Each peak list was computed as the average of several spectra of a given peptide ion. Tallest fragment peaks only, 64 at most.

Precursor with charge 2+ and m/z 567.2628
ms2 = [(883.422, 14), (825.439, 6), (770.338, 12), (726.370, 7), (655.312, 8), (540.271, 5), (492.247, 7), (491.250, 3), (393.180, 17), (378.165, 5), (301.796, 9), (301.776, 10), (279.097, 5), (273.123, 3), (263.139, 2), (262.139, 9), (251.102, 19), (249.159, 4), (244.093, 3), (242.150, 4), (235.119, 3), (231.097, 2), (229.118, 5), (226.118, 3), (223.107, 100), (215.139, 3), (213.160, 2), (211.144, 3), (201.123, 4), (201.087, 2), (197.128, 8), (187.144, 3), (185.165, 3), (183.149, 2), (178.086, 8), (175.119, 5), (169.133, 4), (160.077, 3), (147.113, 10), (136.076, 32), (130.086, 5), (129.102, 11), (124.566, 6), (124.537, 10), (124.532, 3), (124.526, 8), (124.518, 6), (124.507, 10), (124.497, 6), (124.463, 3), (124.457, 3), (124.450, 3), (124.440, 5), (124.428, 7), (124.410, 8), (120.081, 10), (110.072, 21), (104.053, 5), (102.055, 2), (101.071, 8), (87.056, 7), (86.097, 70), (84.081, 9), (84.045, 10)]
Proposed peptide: SYLDYVMDK (confidence 99%)
Modified residues: none
Molecular formula: C51H76N10O17S
Calculated mass: 1132.5111 Da
Matched intensity: 59%
Backbone bonds with an ion: 7 of 8
From protein: Ribulose-phosphate 3-epimerase (rpe, P0AG07)
Protein's organism: Escherichia coli
Residues the ladder does not order: S1-Y2
Marked peaks: a2 at 223.107; imm L/I at 86.097; imm Y at 136.076; b2 at 251.102; y3 at 393.180; y7 at 883.422; y6 at 770.338; y1-18 at 129.102; y1 at 147.113; y2 at 262.139; imm K-17 at 84.081; y5 at 655.312; y4 at 492.247; internal DY at 279.097; imm M at 104.053; internal DYV at 378.165; y1-17 at 130.086; internal LD at 229.118; internal LD-28 at 201.123; internal LDYV at 491.250; internal YV at 263.139

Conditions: Taxonomy: Escherichia coli. Method used for fragmentation: HCD.